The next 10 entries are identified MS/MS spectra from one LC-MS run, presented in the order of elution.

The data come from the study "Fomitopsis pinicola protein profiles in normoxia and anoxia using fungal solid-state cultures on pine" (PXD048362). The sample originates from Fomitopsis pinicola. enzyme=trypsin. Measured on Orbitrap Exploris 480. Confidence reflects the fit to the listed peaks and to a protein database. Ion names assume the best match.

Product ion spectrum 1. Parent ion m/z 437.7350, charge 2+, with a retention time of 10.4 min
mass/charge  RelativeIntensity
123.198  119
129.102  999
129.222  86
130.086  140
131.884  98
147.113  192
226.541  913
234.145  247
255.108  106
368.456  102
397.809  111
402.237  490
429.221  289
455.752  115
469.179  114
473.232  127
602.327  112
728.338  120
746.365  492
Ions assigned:
mz,ion
147.113,y1 +K
234.145,y2 +S
402.237,y4 +PA
746.365,y8
473.232,b5
129.102,y1-H2O
130.086,y1-NH3
429.221,p-NH3++
Proposed peptide: KGSAEPASK
Confidence: near certain, 99%
Other possibilities: -
Calculated monoisotopic mass: 873.4556 Da | Explained intensity: 60%

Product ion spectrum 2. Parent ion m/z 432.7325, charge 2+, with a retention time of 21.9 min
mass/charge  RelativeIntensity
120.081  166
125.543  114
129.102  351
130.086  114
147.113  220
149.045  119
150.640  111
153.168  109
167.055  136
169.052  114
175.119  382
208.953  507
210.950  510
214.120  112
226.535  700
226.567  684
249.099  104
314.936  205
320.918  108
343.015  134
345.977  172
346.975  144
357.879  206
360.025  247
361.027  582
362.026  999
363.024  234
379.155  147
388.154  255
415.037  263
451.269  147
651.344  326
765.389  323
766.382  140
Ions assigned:
mz,ion
175.119,y1 +R
451.269,y3 +YI
651.344,y5 +AE
765.389,y6 +N
214.120,b2 +VN
Proposed peptide: VNAEYIR
Confidence: very likely, 90%
Other possibilities: -
Calculated monoisotopic mass: 863.4501 Da | Explained intensity: 14%

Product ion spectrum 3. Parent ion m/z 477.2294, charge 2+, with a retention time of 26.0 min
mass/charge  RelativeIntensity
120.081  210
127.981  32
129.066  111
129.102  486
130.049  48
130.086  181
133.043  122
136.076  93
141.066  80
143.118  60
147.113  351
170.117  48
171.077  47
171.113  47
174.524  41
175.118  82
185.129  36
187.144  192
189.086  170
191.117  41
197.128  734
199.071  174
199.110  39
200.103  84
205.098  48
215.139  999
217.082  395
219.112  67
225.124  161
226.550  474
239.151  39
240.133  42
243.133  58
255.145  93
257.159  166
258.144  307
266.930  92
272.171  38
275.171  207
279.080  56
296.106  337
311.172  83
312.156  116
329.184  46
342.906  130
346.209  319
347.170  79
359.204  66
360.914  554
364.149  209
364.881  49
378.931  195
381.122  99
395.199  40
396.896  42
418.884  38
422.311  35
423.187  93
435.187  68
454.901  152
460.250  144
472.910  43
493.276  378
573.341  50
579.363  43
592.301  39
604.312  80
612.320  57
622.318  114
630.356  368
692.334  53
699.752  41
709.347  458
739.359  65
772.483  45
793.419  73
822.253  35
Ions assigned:
mz,ion
175.118,y1 +R
272.171,y2 +P
359.204,y3 +S
460.250,y4 +T
630.356,y6 +GL
793.419,y7 +Y
381.122,b3 +C[Carbamidomethyl]YG
255.145,y2-NH3
133.043,a1
296.106,a2
136.076,imm. Y
Proposed peptide: C[Carbamidomethyl]YGLTSPR
Confidence: very likely, 90%
Other possibilities: -
Calculated monoisotopic mass: 952.4437 Da | Explained intensity: 13%
Probable second peptide in the scan: ELSEFAQK (2+), giving y1 147.113, b2 243.133, y2 275.171, y3 346.209, y4 493.276, y5 622.318, y6 709.347

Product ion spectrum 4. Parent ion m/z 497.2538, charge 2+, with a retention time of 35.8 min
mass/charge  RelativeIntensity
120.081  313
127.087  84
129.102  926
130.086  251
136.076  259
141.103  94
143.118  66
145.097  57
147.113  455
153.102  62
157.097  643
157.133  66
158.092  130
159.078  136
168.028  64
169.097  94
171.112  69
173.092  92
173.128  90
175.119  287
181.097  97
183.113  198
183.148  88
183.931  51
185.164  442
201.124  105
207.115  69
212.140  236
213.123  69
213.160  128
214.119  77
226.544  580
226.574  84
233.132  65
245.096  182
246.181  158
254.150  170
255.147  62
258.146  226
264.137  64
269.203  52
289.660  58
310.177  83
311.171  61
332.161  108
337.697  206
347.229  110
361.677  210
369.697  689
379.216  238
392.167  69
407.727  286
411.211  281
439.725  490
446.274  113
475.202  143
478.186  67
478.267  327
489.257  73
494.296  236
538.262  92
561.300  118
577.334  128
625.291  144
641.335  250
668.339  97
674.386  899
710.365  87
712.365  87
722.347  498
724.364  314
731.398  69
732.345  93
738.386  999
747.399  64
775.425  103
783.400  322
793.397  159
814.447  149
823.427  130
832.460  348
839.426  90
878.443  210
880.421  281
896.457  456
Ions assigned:
mz,ion
175.119,y1 +R
538.262,y4 +FSE
625.291,y5 +S
722.347,y6 +P
361.677,y6++
880.421,y8 +SA
201.124,b2 +IS
158.092,y1-NH3
183.113,b2-H2O
254.150,b3-H2O
173.128,a2
120.081,imm. F
Proposed peptide: ISAPSFSER
Confidence: near certain, 99%
Other possibilities: -
Calculated monoisotopic mass: 992.4927 Da | Explained intensity: 14%

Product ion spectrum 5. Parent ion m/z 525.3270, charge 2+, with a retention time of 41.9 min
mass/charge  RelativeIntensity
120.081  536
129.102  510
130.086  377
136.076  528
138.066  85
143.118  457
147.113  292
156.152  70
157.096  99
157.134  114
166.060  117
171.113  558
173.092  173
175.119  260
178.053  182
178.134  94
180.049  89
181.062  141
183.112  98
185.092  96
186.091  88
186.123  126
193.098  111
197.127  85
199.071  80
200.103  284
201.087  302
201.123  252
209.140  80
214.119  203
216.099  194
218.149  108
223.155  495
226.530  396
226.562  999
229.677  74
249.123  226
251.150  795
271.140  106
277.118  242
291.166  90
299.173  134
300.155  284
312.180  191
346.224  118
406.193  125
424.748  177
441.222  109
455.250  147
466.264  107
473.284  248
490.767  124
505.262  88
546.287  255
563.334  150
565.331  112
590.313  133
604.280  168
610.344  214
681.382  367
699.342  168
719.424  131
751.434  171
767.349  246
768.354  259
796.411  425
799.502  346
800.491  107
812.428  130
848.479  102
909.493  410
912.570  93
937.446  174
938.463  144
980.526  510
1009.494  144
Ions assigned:
mz,ion
147.113,y1 +K
218.149,y2 +A
799.502,y8
251.150,b2 +HL
719.424,b7
129.102,y1-H2O
130.086,y1-NH3
201.123,y2-NH3
346.224,b3-H2O
223.155,a2
Proposed peptide: HLLGLGQLAK
Confidence: near certain, 99%
Other possibilities: -
Calculated monoisotopic mass: 1048.6393 Da | Explained intensity: 20%
Probable second peptide in the scan: SQFEAAGIYYEHR (3+), giving y1 175.119, b2 216.099, y2 312.180, y3 441.222, y4 604.280, y5 767.349, y7 937.446

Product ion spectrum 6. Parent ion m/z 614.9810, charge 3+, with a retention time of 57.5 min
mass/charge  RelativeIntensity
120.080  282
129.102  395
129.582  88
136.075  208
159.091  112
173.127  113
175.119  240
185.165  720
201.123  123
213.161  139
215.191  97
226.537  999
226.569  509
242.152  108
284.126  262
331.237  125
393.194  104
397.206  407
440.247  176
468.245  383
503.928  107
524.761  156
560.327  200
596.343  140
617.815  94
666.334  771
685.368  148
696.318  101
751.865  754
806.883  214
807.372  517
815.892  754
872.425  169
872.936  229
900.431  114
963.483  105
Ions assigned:
mz,ion
175.119,y1 +R
560.327,y5
524.761,y9++
617.815,y10++ +W
666.334,y11++ +P
751.865,y13++ +GN
815.892,y14++ +Q
872.425,y15++ +L
213.161,b2 +VL
806.883,y14-H2O++
807.372,y14-NH3++
185.165,a2
242.152,int. LQ
159.091,imm. W
Proposed peptide: VLQGNPWMIEDATGRR
Confidence: near certain, 99%
Other possibilities: -
Calculated monoisotopic mass: 1841.9207 Da | Explained intensity: 49%

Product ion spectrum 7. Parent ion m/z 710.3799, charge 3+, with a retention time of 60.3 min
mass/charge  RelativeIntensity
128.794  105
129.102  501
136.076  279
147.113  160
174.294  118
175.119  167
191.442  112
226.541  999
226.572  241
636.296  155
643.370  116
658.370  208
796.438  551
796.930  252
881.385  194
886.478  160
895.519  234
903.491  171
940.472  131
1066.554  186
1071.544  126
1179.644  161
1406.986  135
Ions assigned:
mz,ion
175.119,y1 +R
658.370,y5
886.478,y7 +DI
1071.544,y10 +GGA
796.438,b7
895.519,b8 +V
940.472,y8-NH3
136.076,imm. Y
Proposed peptide: SWVRPAVVYGGADINQQLR
Confidence: very likely, 90%
Other possibilities: -
Calculated monoisotopic mass: 2128.1178 Da | Explained intensity: 34%

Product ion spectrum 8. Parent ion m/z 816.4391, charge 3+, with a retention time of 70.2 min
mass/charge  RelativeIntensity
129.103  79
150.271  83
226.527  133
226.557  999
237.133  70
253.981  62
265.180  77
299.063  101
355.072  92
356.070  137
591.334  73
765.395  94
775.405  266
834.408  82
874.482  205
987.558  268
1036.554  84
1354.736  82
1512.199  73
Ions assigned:
mz,ion
775.405,y8
874.482,y9 +V
987.558,y10 +L
1354.736,y14
237.133,b2 +VH
765.395,b8
1036.554,b11 +SLA
834.408,b9-H2O
Proposed peptide: VHSLGEAASLAGPNGVLVNATGLGSR
Confidence: very likely, 90%
Other possibilities: -
Calculated monoisotopic mass: 2446.2928 Da | Explained intensity: 38%

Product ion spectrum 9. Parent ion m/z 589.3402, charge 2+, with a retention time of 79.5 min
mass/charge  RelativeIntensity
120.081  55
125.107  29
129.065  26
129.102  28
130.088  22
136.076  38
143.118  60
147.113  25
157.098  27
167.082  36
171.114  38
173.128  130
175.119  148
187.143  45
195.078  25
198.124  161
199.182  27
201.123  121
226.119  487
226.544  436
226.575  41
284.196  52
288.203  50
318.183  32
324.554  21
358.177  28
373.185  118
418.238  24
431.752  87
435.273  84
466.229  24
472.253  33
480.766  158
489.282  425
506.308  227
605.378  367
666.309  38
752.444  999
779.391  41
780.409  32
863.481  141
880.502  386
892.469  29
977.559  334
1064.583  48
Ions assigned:
mz,ion
175.119,y1 +R
288.203,y2 +L
435.273,y3 +F
506.308,y4 +A
605.378,y5 +V
752.444,y6 +F
880.502,y7 +Q
977.559,y8 +P
489.282,y8++
1064.583,y9 +S
201.123,b2 +LS
863.481,y7-NH3
480.766,y8-NH3++
173.128,a2
143.118,int. VA-CO
171.114,int. VA
198.124,int. PQ-CO
226.119,int. PQ
318.183,int. FVA
373.185,int. PQF
472.253,int. PQFV
120.081,imm. F
Proposed peptide: LSPQFVAFLR
Confidence: near certain, 99%
Other possibilities: -
Calculated monoisotopic mass: 1176.6655 Da | Explained intensity: 80%

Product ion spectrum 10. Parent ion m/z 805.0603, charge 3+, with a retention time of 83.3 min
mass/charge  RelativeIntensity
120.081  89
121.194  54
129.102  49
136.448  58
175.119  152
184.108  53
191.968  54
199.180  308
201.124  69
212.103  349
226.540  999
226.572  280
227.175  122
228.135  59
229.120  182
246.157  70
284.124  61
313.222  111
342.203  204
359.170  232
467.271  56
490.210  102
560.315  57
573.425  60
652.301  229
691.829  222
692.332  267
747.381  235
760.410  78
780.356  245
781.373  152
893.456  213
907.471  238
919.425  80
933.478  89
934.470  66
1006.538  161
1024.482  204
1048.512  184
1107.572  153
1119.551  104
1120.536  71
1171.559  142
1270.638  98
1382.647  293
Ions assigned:
mz,ion
175.119,y1 +R
747.381,y6
933.478,y8 +SV
1048.512,y9 +D
1119.551,y10 +A
229.120,b2 +DL
342.203,b3 +I
201.124,a2
Proposed peptide: DLILQQGGPEDQADSVC[Carbamidomethyl]DAIIR
Confidence: very likely, 90%
Other possibilities: -
Calculated monoisotopic mass: 2412.1591 Da | Explained intensity: 17%
Probable second peptide in the scan: IIPNFMLQGGDFTR (2+), giving b2 227.175, y6 652.301, y8 893.456, y10 1171.559, y12 1382.647